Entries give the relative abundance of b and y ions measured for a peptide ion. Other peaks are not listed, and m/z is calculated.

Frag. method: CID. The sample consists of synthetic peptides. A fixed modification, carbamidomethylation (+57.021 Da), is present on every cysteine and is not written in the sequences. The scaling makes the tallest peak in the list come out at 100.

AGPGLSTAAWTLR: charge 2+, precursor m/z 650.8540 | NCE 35
283.14	4	b4+
288.20	3	y2+
389.25	16	y3+
396.22	28	b5+
483.26	7	b6+
575.33	22	y4+
584.30	5	b7+
586.82	100	y11++
615.34	6	y12++
646.37	12	y5+
717.40	17	y6+
726.38	8	b9+
818.45	25	y7+
905.48	65	y8+
912.46	9	b10+
1013.51	2	b11+
1018.57	6	y9+
1075.59	3	y10+
1126.59	3	b12+

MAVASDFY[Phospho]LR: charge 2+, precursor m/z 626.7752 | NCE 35
203.08	15	b2+
288.20	8	y2+
302.15	43	b3+
373.19	20	b4+
397.17	3	y5++
440.68	3	y6++
460.22	9	b5+
476.20	4	y7++
525.74	65	y8++
531.23	24	y3+
561.26	11	y9++
575.25	21	b6+
678.30	32	y4+
722.32	9	b7+
793.33	39	y5+
880.36	100	y6+
951.40	99	y7+
965.35	6	b8+
1050.47	22	y8+
1078.43	10	b9+
1121.50	6	y9+

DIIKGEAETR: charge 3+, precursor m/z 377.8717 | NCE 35
229.12	11	b2+
276.17	1	y2+
395.71	2	y7++
452.25	100	y8++

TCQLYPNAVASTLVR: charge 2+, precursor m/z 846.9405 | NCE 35
262.09	1	b2+
390.14	5	b3+
488.32	3	y4+
503.23	9	b4+
575.35	6	y5+
646.39	9	y6+
666.29	28	b5+
716.40	6	y13++
745.46	4	y7+
816.49	2	y8+
930.54	2	y9+
948.42	2	b8+
1027.59	100	y10+
1047.49	5	b9+
1118.53	3	b10+
1190.65	24	y11+
1303.74	7	y12+
1431.80	4	y13+
1518.76	2	b14+

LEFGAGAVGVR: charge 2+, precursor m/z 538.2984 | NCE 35
175.12	2	y1+
243.13	35	b2+
274.19	3	y2+
331.21	19	y3+
390.20	10	b3+
417.24	42	y9++
430.28	14	y4+
447.22	3	b4+
481.76	2	y10++
501.31	8	y5+
518.26	17	b5+
558.34	40	y6+
575.28	3	b6+
629.37	13	y7+
646.32	7	b7+
686.39	32	y8+
745.39	12	b8+
802.41	2	b9+
833.46	100	y9+
901.48	5	b10+
962.51	2	y10+